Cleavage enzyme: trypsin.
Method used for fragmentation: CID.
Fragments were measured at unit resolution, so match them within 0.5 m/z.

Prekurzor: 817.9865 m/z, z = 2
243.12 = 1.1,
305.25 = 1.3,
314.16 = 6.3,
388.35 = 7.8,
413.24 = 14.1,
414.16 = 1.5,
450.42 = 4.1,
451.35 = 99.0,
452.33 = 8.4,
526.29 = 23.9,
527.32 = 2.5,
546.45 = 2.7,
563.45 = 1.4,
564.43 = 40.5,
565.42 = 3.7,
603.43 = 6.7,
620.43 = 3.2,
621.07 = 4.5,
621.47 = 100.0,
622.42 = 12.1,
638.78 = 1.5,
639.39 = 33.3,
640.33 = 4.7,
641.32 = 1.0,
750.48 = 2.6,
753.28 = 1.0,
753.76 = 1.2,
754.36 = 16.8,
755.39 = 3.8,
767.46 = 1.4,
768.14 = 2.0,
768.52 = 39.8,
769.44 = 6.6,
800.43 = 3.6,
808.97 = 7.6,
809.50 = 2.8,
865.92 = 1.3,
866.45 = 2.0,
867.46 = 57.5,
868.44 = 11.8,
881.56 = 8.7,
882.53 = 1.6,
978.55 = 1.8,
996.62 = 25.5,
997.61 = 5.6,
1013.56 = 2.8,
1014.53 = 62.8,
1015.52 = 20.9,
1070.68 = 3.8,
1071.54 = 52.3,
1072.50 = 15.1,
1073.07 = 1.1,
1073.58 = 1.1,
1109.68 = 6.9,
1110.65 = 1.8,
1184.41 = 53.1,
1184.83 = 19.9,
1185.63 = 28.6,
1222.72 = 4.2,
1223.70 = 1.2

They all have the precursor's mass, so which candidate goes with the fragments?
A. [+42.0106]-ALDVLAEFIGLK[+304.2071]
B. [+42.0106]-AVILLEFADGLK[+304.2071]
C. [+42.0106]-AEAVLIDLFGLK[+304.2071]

Answer: C
Matched b and y ions stand at 8 for A, 6 for B and 18 for C.

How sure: 0.99
Annotation: 243.12 (b2), 314.16 (b3), 413.24 (b4), 414.16 (b4 isotope), 451.35 (y1), 452.33 (y1 isotope), 526.29 (b5), 527.32 (b5 isotope), 564.43 (y2), 565.42 (y2 isotope), 603.43 (y3-H2O), 621.47 (y3), 622.42 (y3 isotope), 639.39 (b6), 640.33 (b6 isotope), 750.48 (y4-H2O), 754.36 (b7), 755.39 (b7 isotope), 768.52 (y4), 769.44 (y4 isotope), 808.97 (p-H2O(2+)), 867.46 (b8), 868.44 (b8 isotope), 881.56 (y5), 882.53 (y5 isotope), 996.62 (y6), 997.61 (y6 isotope), 1014.53 (b9), 1015.52 (b9 isotope), 1071.54 (b10), 1072.50 (b10 isotope), 1109.68 (y7), 1110.65 (y7 isotope), 1184.83 (b11), 1222.72 (y8), 1223.70 (y8 isotope)